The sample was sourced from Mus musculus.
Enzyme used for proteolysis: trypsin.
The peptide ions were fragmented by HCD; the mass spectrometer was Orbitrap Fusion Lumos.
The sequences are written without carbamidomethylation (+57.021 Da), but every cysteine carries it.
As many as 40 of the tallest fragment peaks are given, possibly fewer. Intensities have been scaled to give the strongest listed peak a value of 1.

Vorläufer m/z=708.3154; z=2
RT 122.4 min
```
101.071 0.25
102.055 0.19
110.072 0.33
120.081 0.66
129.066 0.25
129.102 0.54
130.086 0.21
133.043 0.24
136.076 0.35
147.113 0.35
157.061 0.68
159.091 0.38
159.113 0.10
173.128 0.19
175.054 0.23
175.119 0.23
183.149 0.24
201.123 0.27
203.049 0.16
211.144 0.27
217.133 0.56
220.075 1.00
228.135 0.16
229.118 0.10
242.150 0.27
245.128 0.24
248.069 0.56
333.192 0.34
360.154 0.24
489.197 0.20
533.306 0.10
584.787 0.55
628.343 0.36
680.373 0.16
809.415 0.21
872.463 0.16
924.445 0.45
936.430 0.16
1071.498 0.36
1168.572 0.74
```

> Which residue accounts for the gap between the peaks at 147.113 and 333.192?
The residue mass of tryptophan (W) is 186.079, which matches the gap of 186.079.

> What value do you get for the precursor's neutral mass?
The m/z less the proton mass (1.00728), all multiplied by 2, is 1414.616 Da.

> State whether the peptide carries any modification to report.
No modifications to list.

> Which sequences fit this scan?
CSPFDEFSLWK
Confidence: near certain, 99%

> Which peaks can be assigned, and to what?
y1 147.113
y2 333.192
y4 533.306
y5 680.373
y6 809.415
y7 924.445
y8 1071.498
y9 1168.572
y9 2+ 584.787
b2 248.069
y1-H2O 129.102
y1-NH3 130.086
a1 133.043
a2 220.075
internal SL-CO 173.128
internal SL 201.123
internal PF-CO 217.133
internal PF 245.128
internal PFD 360.154
internal PFDE 489.197
Imm-E 102.055
Imm-F 120.081
Imm-W 159.091